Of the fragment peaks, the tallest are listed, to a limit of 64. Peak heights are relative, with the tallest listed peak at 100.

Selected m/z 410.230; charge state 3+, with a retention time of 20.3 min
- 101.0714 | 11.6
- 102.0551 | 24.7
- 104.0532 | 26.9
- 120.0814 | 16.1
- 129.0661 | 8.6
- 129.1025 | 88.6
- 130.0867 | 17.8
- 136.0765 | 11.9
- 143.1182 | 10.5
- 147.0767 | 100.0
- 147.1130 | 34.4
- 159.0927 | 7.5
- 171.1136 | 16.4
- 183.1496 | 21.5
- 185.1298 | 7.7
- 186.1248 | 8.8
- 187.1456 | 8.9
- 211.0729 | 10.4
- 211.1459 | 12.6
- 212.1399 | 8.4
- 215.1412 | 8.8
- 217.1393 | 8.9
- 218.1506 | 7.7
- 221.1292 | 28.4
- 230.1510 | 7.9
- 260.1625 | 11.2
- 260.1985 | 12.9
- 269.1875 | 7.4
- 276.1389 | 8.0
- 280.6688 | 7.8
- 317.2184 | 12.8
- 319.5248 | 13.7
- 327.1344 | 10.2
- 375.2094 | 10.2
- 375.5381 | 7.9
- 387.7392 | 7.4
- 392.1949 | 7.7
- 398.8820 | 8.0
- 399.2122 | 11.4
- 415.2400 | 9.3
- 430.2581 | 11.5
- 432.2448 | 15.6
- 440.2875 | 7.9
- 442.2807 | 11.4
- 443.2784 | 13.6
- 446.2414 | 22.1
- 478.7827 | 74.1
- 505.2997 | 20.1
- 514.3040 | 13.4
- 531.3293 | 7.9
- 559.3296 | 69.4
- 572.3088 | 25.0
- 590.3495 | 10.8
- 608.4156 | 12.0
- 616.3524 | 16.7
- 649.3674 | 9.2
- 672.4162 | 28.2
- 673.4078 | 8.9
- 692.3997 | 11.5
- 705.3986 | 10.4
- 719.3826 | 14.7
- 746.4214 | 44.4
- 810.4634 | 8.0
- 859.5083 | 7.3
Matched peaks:
  129.10 y1-H2O
  130.09 y1-NH3
  147.11 y1
  159.09 imm. W
  218.15 y2
  280.67 y5²⁺
  317.22 y3
  319.52 y8³⁺
  399.21 b7²⁺
  430.26 y7²⁺
  432.24 y4
  478.78 y8²⁺
  505.30 y9-H2O²⁺
  514.30 y9²⁺
  746.42 y6
  859.51 y7
Interpretation: NSAPIWKDVAK
Probability: 0.99
Chemical formula: C56H89N15O16
Theoretical neutral mass: 1227.6612 Da
Explained intensity: 34%
Cleavages seen: 9 of 10
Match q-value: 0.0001
Residues the ladder does not order: N1-S2

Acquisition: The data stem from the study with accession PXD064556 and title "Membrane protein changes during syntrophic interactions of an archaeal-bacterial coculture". The study covers Nitratidesulfovibrio vulgaris str. Hildenborough and Methanococcus maripaludis S2. Experimental condition: treatment: monoculture; material: whole cells; medium: CCMA medium, anaerobic, 37 °C; time: stationary phase. Enzymatic digestion was performed using trypsin. Which instrument and fragmentation? Orbitrap Exploris 480 and HCD.